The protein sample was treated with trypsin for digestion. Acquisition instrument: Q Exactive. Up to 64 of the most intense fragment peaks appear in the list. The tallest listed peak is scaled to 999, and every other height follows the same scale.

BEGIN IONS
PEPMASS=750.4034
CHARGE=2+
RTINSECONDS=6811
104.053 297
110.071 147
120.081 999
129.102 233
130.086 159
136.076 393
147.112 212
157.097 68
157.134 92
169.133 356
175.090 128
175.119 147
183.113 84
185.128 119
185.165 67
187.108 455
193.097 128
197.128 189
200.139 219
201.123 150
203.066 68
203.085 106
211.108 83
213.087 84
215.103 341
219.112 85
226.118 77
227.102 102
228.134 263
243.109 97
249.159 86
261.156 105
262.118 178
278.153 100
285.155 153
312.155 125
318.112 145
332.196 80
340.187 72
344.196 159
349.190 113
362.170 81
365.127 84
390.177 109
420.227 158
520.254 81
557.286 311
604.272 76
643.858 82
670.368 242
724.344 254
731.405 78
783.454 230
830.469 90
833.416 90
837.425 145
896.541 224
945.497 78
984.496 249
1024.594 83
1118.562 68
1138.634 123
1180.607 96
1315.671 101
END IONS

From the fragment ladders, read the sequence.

The neutral mass calculated from the precursor m/z 750.4034 and charge 2+ is 1498.792 Da.

Series: y; read from: C-terminus; start: water plus a proton (19.018):
y1 147.112: +128.094 = K
y2 278.153: +131.041 = M
y3 349.190: +71.037 = A
y4 420.227: +71.037 = A
y5 557.286: +137.059 = H
y6 670.368: +113.082 = L/I
y7 783.454: +113.086 = L/I
y8 896.541: +113.087 = L/I
y9 1024.594: +128.053 = Q
y10 1138.634: +114.040 = N
Subtracting the last y ion from MH+: 361.17 = residues not identified by this step

b ladder from the N-terminus, baseline proton = 1.007:
b2 215.103: +214.096 = a gap consistent with D + V
b3 362.170: +147.067 = F
b5 604.272: +242.102 = a gap consistent with N + Q

Reading, N- to C-terminus: [214.096 Da]FNQLLLHAAMK (unresolved stretches are given as masses). L = Leu or Ile.

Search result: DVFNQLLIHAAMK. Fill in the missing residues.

Gap 214.096 -> DV (214.095)
Calculated mass 1498.797 Da; observed 1498.792 Da.

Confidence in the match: 0.99
Annotation: 104.05 = M immonium, 110.07 = H immonium, 120.08 = F immonium, 129.10 = y1-H2O, 130.09 = y1-NH3, 147.11 = y1, 175.09 = int(AM-CO), 187.11 = a2, 203.09 = int(AM), 215.10 = b2, 243.11 = int(NQ), 262.12 = int(FN), 278.15 = y2, 349.19 = y3, 362.17 = b3, 390.18 = int(FNQ), 420.23 = y4, 557.29 = y5, 604.27 = b5, 670.37 = y6, 783.45 = y7, 896.54 = y8, 1024.59 = y9, 1138.63 = y10